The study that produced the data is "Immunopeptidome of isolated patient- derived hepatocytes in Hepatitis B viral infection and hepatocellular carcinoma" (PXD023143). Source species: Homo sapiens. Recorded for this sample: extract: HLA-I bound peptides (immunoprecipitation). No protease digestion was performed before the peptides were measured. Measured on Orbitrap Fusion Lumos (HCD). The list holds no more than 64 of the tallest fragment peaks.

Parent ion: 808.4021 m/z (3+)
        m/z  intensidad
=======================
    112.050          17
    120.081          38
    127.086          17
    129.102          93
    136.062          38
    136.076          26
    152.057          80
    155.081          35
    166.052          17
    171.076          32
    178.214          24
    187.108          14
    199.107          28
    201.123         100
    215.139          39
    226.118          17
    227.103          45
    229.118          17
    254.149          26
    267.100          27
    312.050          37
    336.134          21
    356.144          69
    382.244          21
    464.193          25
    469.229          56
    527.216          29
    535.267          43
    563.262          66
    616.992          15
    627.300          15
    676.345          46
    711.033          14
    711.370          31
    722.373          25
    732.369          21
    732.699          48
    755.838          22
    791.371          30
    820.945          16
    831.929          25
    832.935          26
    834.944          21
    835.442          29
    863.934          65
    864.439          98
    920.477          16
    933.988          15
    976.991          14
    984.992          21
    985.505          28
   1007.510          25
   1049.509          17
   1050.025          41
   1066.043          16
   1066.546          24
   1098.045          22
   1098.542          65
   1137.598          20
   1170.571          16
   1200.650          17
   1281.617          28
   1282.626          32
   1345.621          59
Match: DLPEELPGVKPFTRGPYPTM(ox)Y
Confidence: highly likely
Alternatives: none found
Molecular formula: C112H167N25O33S
Monoisotopic mass: 2422.1879 Da
Cleavages seen: 7 of 20
Protein's organism: Homo sapiens
Residues whose order the peaks leave open: D1-L2, P7-K10, P11-Y17, P18-Y21
Peak assignments: 201.123 a2 | 864.439 y15++ iso1 | 863.934 y15++ | 1345.621 y11 | 732.699 y19+++ iso1 | 120.081 imm(F) | 1282.626 y11-CH4SO iso1 | 527.216 y4 | 1281.617 y11-CH4SO | 136.076 imm(Y) | 831.929 y15-CH4SO++ | 1066.546 y19-CH4SO++ iso1 | 1098.045 y19++ | 984.992 y17++ | 732.369 y19+++ | 1049.509 y18++ | 229.118 b2 | 920.477 y16++ | 1066.043 y19-CH4SO++